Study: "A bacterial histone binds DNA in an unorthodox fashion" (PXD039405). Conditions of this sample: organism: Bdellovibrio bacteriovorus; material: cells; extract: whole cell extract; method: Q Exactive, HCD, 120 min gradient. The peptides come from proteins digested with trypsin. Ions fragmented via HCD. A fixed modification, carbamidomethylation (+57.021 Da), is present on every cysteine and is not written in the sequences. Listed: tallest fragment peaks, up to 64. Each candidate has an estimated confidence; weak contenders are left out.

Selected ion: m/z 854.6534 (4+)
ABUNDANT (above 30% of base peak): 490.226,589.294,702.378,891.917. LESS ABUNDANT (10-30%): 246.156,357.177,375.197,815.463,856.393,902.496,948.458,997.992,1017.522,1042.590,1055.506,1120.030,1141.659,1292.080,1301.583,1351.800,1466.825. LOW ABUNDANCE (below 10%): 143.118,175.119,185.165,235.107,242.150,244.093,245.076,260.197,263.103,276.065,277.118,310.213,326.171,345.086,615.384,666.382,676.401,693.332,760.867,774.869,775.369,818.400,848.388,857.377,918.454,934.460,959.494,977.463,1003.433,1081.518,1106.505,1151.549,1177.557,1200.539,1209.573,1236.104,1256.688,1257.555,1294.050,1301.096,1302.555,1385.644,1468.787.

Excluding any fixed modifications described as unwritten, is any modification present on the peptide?
No, none to report.

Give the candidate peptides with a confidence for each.
FDLNDYVQRPHYYAIVDECDSILVDEAR
Assignment confidence: 0.99

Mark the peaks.
175.119 [y1], 246.156 [y2], 375.197 [y3], 589.294 [y5], 702.378 [y6], 815.463 [y7], 902.496 [y8], 1017.522 [y9], 1177.557 [y10], 263.103 [b2], 490.226 [b4], 1151.549 [b9], 693.332 [b11++], 774.869 [b12++], 856.393 [b13++], 891.917 [b14++], 948.458 [b15++], 997.992 [b16++], 1055.506 [b17++], 1120.030 [b18++], 1257.555 [b20++], 235.107 [a2], 245.076 [int. DE], 276.065 [int. CD], 775.369 [b12++ isotope]

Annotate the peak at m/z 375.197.
Assignment for m/z 375.197: y3, i.e. the last 3 residues (EAR), charge 1+.

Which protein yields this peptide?
Protein translocase subunit SecA (secA, Q6MR29, Bdellovibrio bacteriovorus), residues 193 to 220.

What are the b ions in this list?
b2, b4, b9, b11, b12, b13, b14, b15, b16, b17, b18 and b20.

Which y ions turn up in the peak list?
y1, y2, y3, y5, y6, y7, y8, y9 and y10.